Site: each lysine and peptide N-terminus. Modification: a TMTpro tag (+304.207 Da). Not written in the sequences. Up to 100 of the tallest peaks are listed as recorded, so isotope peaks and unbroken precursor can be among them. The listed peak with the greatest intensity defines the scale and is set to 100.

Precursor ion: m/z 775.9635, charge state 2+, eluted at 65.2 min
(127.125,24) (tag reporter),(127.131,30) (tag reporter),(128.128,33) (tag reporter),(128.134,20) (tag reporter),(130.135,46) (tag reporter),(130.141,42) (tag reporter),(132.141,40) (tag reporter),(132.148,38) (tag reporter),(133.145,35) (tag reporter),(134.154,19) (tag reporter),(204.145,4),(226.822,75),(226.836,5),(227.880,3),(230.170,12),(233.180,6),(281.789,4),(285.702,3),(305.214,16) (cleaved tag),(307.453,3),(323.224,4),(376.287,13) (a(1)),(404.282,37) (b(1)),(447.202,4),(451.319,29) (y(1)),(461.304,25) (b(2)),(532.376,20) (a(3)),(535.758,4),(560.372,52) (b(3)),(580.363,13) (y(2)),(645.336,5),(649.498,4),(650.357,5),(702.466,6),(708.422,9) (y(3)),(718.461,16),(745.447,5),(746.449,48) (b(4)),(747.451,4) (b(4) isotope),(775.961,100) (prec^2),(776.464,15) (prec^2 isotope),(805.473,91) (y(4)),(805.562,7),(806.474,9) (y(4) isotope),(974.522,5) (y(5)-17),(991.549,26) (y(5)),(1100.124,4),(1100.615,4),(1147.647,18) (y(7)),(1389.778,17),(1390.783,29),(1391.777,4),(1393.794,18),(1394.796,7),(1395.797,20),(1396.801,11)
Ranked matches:
1. VGVWPQEK	0.99
Molecular formula: C60[13C]14H117N13[15N]4O18; Precursor mass error: +0.7 ppm; Species: Bdellovibrio bacteriovorus; Precursor neutral mass: 1549.912 Da; Stretches of unproven order: none

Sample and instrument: Biological source: Bdellovibrio bacteriovorus HD100. The sample: strain: HD100 and K-12 MG1655; material: cell pellet; genotype: wild type; medium: Ca/HEPES buffer. Cleavage enzyme: trypsin. Tandem mass spectra were obtained on Orbitrap Fusion Lumos.